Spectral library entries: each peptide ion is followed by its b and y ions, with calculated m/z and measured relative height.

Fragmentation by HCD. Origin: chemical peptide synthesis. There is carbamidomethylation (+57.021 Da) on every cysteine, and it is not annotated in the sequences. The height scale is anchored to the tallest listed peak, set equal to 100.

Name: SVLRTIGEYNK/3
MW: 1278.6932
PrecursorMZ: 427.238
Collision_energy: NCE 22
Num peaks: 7
187.108 10 b_2
424.219 2 y_3
490.762 3 y_8^2
547.304 100 y_9^2
557.341 3 b_5
596.838 4 y_10^2
610.283 10 y_5

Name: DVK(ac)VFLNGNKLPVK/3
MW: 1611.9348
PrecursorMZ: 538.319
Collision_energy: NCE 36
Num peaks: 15
147.113 62 y_1
215.103 29 b_2
246.181 10 y_2
343.234 100 y_3
385.208 45 b_3
435.264 25 y_8^2
456.318 25 y_4
491.806 24 y_9^2
565.340 52 y_10^2
614.874 25 y_11^2
699.927 9 y_12^2
755.477 34 y_7
869.520 68 y_8
982.604 40 y_9
1129.673 39 y_10

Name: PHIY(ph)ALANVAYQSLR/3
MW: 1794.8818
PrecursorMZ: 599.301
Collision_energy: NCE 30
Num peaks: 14
175.119 19 y_1
375.235 19 y_3
423.699 7 b_7^2
480.721 8 b_8^2
503.294 33 y_4
530.255 6 b_9^2
662.270 27 b_5
666.357 85 y_5
737.394 100 y_6
775.354 62 b_6
836.462 10 y_7
846.391 34 b_7
950.505 8 y_8
960.434 82 b_8

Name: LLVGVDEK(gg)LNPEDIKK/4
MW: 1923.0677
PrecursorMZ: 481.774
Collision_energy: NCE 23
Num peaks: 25
147.113 4 y_1
227.175 29 b_2
326.244 3 b_3
365.211 13 y_6^2
383.265 2 b_4
388.292 2 y_3
422.232 4 y_7^2
443.245 4 y_10^3
478.774 4 y_8^2
481.588 30 y_11^3
503.319 6 y_4
514.611 3 y_12^3
533.618 12 y_13^3
566.640 100 y_14^3
598.338 3 b_10^2
599.843 4 y_9^2
604.335 13 y_15^3
632.361 2 y_5
664.364 2 y_10^2
721.878 17 y_11^2
729.414 13 y_6
771.412 8 y_12^2
799.923 33 y_13^2
843.457 2 y_7
849.457 2 y_14^2

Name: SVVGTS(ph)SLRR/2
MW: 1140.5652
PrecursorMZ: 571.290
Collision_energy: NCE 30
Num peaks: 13
175.119 48 y_1
187.108 70 b_2
286.176 12 b_3
331.220 6 y_2
349.671 8 y_5^2
428.705 33 y_7^2
478.240 100 y_8^2
527.774 12 y_9^2
698.335 9 y_5
799.382 6 y_6
856.404 32 y_7
955.472 23 y_8
967.461 8 b_9

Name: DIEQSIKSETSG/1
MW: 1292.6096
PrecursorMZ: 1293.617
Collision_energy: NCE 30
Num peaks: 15
229.118 14 b_2
358.161 24 b_3
486.219 24 b_4
573.251 62 b_5
608.289 100 y_6
686.336 7 b_6
721.373 22 y_7
808.405 23 y_8
901.463 39 b_8
936.463 8 y_9
1030.505 37 b_9
1065.506 11 y_10
1131.553 15 b_10
1178.590 6 y_11
1218.585 5 b_11

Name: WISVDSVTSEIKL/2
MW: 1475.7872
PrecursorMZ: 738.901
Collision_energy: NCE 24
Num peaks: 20
132.102 1 y_1
260.197 12 y_2
300.171 41 b_2
373.281 4 y_3
387.203 8 b_3
486.271 1 b_4
502.324 2 y_4
589.356 5 y_5
601.298 3 b_5
645.861 1 y_12^2
673.354 2 b_12^2
690.403 8 y_6
789.472 3 y_7
876.504 8 y_8
991.531 17 y_9
1090.599 10 y_10
1104.521 2 b_10
1177.631 100 y_11
1217.605 4 b_11
1290.715 5 y_12

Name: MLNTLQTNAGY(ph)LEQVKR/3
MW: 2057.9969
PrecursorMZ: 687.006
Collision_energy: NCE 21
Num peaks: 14
175.119 2 y_1
245.132 19 b_2
303.214 1 y_2
359.175 9 b_3
460.222 5 b_4
572.282 2 y_9^2
573.307 8 b_5
629.303 7 y_10^2
679.827 22 y_11^2
743.856 26 y_12^2
800.398 28 y_13^2
850.922 31 y_14^2
907.943 100 y_15^2
964.485 14 y_16^2

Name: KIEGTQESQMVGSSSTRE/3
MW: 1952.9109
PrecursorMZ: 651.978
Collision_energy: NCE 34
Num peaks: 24
148.060 20 y_1
242.186 2 b_2
304.162 2 y_2
371.229 7 b_3
393.703 4 b_7^2
405.209 2 y_3
437.219 3 b_8^2
492.241 12 y_4
529.298 5 b_5
566.769 5 b_10^2
579.273 14 y_5
644.814 2 b_12^2
649.288 5 y_12^2
657.357 9 b_6
666.305 18 y_6
723.327 100 y_7
786.399 10 b_7
822.395 33 y_8
873.431 4 b_8
903.936 3 b_17^2
953.436 13 y_9
1001.490 18 b_9
1081.494 2 y_10
1132.530 9 b_10

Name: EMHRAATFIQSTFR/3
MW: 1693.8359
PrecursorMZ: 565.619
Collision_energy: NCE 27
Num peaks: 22
175.119 8 y_1
319.666 3 y_5^2
322.187 3 y_2
348.666 3 b_6^2
399.190 12 b_7^2
423.235 9 y_3
472.724 18 b_8^2
500.267 11 y_8^2
510.267 55 y_4
529.266 13 b_9^2
593.295 8 b_10^2
638.326 100 y_5
649.354 3 y_11^2
696.325 3 b_6
717.884 20 y_12^2
751.410 32 y_6
783.404 3 y_13^2
797.372 9 b_7
898.478 12 y_7
944.441 34 b_8
999.526 9 y_8
1057.525 11 b_9

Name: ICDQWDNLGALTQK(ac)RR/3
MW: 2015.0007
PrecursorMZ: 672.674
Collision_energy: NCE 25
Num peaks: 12
274.122 16 b_2
389.149 4 b_3
486.291 3 y_8^2
517.208 3 b_4
542.833 1 y_9^2
599.854 8 y_10^2
657.368 19 y_11^2
703.287 1 b_5
750.408 31 y_12^2
814.437 21 y_13^2
871.950 100 y_14^2
951.966 34 y_15^2

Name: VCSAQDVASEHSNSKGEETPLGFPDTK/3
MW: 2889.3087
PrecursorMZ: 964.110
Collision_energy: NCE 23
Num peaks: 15
248.160 29 y_2
260.106 57 b_2
347.138 14 b_3
460.240 43 y_4
874.467 29 y_8
1030.482 29 y_19^2
1066.000 57 y_20^2
1115.535 29 y_21^2
1173.048 43 y_22^2
1216.045 14 b_23^2
1237.078 29 y_23^2
1272.596 14 y_24^2
1290.621 14 y_12
1316.112 100 y_25^2
1322.085 14 b_25^2

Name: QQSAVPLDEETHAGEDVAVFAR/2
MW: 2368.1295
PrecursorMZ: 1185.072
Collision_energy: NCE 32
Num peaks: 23
175.119 14 y_1
257.124 16 b_2
344.156 9 b_3
393.224 14 y_3
415.194 22 b_4
492.293 9 y_4
514.262 17 b_5
563.330 9 y_5
662.398 33 y_6
765.863 9 y_14^2
777.425 12 y_7
823.376 7 y_15^2
928.445 100 y_17^2
963.489 38 y_9
977.979 12 y_18^2
1034.526 33 y_10
1057.013 5 y_20^2
1171.585 24 y_11
1272.633 21 y_12
1401.676 12 y_13
1530.718 17 y_14
1645.745 12 y_15
1855.882 100 y_17

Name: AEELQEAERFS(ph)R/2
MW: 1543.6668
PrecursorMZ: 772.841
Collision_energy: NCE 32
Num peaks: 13
175.119 29 y_1
201.087 91 b_2
330.130 100 b_3
443.214 30 b_4
571.272 12 b_5
645.287 11 y_4
700.315 9 b_6
771.352 8 b_7
845.367 13 y_6
900.395 8 b_8
974.409 12 y_7
1056.496 15 b_9
1102.468 8 y_8